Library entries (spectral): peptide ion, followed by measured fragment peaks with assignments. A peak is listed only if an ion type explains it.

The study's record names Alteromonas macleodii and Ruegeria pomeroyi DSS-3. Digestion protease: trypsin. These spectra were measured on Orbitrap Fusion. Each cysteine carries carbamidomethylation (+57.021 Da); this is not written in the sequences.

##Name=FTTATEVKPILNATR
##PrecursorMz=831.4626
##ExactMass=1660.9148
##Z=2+
m/z (Th) | Rel. Int. | Annotation
175.118 | 155 | y1
221.128 | 104 | a2
231.114 | 126 | b2-H2O
249.123 | 97 | b2
256.128 | 72 | TTA-H2O internal
274.139 | 30 | TTA internal
302.135 | 32 | ATE internal
332.159 | 206 | b3-H2O
403.195 | 116 | b4-H2O
574.329 | 30 | y5
621.366 | 32 | y11(2+)
633.287 | 85 | b6-H2O
707.401 | 114 | y13(2+)
757.927 | 31 | y14(2+)
758.430 | 34 | y14(2+)+i
784.466 | 999 | y7
822.456 | 82 | precursor-H2O(2+)
822.955 | 105 | precursor-NH3(2+)
912.560 | 406 | y8
1011.625 | 236 | y9
1140.673 | 194 | y10
1241.716 | 226 | y11
1312.756 | 70 | y12
1413.805 | 80 | y13
END
Assignment confidence: firm

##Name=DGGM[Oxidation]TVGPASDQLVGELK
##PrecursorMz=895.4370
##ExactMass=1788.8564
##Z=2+
m/z (Th) | Rel. Int. | Annotation
230.077 | 299 | b3
244.092 | 45 | DQ internal
260.196 | 133 | y2
262.085 | 48 | GGM[Oxidation] internal
313.113 | 56 | b4-CH4SO
377.111 | 230 | b4
446.261 | 275 | y4
460.151 | 391 | b5-H2O
478.161 | 74 | b5
545.327 | 171 | y5
559.216 | 227 | b6-H2O
988.526 | 61 | y9
1156.619 | 374 | y11
1213.639 | 999 | y12
1312.705 | 216 | y13
END
Assignment confidence: firm

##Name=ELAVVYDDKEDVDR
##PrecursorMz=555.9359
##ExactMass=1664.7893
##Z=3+
m/z (Th) | Rel. Int. | Annotation
171.112 | 343 | AV internal
175.119 | 574 | y1
215.139 | 999 | a2
225.123 | 126 | b2-H2O
235.143 | 333 | VY-CO internal
243.133 | 173 | b2
244.130 | 90 | DK internal
263.139 | 96 | VY internal
270.181 | 91 | AVV internal
296.160 | 196 | b3-H2O
381.191 | 90 | y6(2+)
389.214 | 335 | y3
395.229 | 120 | b4-H2O
438.706 | 283 | y7(2+)
496.220 | 250 | y8(2+)
504.242 | 241 | y4
577.751 | 763 | y9(2+)
627.284 | 634 | y10(2+)
633.281 | 383 | y5
712.338 | 119 | y12(2+)
712.844 | 143 | y12(2+)+i
761.379 | 322 | y6
876.407 | 296 | y7
991.432 | 511 | y8
1154.492 | 324 | y9
1253.574 | 94 | y10
END
Assignment confidence: firm

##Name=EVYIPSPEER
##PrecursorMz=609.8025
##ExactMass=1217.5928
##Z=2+
m/z (Th) | Rel. Int. | Annotation
157.097 | 28 | PS-CO internal
175.119 | 110 | y1
185.091 | 24 | PS internal
201.123 | 246 | a2
211.107 | 46 | b2-H2O
229.118 | 325 | b2
249.159 | 148 | YI-CO internal
277.154 | 27 | YI internal
304.161 | 92 | y2
357.673 | 61 | y6(2+)
374.170 | 96 | b3-H2O
392.181 | 161 | b3
513.229 | 48 | y4-NH3
530.256 | 68 | y4
617.287 | 48 | y5
696.329 | 44 | y6-H2O
697.318 | 36 | y6-NH3
714.340 | 999 | y6
827.423 | 83 | y7
990.487 | 140 | y8
END
Assignment confidence: firm